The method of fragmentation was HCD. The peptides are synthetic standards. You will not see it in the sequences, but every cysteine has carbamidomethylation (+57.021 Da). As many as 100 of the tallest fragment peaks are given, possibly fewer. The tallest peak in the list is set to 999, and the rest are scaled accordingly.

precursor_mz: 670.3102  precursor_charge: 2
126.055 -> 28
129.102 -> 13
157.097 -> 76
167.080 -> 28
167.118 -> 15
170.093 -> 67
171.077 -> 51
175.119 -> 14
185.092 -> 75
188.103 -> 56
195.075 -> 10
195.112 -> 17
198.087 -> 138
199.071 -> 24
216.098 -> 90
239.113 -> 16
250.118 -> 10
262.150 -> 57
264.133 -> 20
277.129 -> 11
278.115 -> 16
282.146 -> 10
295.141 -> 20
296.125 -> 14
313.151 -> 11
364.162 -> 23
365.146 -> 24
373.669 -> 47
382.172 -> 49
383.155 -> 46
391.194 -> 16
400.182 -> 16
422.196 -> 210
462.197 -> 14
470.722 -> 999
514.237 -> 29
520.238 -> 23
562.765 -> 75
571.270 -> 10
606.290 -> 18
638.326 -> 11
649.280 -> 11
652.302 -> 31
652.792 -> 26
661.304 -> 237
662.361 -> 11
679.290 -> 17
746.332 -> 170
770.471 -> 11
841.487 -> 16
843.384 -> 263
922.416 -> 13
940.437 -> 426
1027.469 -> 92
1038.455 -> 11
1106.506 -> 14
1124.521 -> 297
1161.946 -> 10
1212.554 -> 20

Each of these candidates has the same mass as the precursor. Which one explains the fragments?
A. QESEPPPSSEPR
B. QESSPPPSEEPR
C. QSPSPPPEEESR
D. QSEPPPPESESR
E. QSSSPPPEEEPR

Best fit: C
Tally of matched b and y ions: 2 for A, 2 for B, 18 for C, 7 for D and 5 for E.

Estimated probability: 99%
What each peak is:
- 157.097: internal-SP-CO
- 167.080: internal-SP-H2O
- 167.118: internal-PP-CO
- 175.119: y1+
- 185.092: internal-SP
- 188.103: a2+
- 195.112: internal-PP
- 198.087: b2-H2O+
- 199.071: b2-NH3+
- 216.098: b2+
- 262.150: y2+
- 264.133: internal-PSP-H2O
- 282.146: internal-PSP
- 295.141: b3-H2O+
- 296.125: b3-NH3+
- 313.151: b3+
- 373.669: y6++
- 382.172: b4-H2O+
- 383.155: b4-NH3+
- 391.194: y3+
- 400.182: b4+
- 422.196: y7++
- 470.722: y8++
- 514.237: y9++
- 520.238: y4+
- 562.765: y10++
- 649.280: y5+
- 661.304: parent-H2O++
- 679.290: internal-PPPEEE
- 746.332: y6+
- 843.384: y7+
- 940.437: y8+
- 1027.469: y9+
- 1106.506: y10-H2O+
- 1124.521: y10+